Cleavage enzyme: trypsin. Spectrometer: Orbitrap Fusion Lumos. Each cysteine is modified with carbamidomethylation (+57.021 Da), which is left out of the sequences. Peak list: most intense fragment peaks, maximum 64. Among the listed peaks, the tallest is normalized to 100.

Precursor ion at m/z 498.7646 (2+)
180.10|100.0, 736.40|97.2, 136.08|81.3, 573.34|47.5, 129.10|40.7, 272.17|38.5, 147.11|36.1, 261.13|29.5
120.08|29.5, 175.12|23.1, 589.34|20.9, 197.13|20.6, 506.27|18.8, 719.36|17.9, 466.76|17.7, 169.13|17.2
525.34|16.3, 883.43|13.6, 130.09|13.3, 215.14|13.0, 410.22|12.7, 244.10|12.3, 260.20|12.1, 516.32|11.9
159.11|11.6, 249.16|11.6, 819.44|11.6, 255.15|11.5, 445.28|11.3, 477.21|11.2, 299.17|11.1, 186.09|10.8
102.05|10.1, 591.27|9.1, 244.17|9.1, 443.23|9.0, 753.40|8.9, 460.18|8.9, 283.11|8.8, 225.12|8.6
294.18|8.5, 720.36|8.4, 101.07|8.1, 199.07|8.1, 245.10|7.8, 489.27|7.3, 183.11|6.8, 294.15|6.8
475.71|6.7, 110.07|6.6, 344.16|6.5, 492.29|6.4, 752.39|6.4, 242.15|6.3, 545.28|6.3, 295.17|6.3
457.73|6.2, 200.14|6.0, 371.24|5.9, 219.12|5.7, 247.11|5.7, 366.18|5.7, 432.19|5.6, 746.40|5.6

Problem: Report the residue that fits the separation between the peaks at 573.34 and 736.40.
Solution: With a residue mass of 163.06, tyrosine (Y) matches the gap of 163.06.

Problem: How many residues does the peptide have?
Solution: The peptide is 9 residues long.

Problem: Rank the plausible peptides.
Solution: LM[Oxidation]YGAGQLK (99%)

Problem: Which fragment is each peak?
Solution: imm(Q) = 101.07 | y1-H2O = 129.10 | y1-NH3 = 130.09 | imm(Y) = 136.08 | y1 = 147.11 | int GAG = 186.09 | b2-CH4SO = 197.13 | y2 = 260.20 | b2 = 261.13 | int GQL = 299.17 | y4 = 445.28 | p-CH4SO 2+ = 466.76 | y5 = 516.32 | y6 = 573.34 | y7 = 736.40 | y8-CH4SO = 819.44

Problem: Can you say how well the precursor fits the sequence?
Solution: Calculation gives m/z 498.7628, hence an error of +3.7 ppm.

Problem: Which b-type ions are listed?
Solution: b2.

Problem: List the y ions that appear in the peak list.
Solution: y1, y2, y4, y5, y6 and y7.

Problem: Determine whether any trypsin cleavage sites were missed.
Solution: Zero missed sites.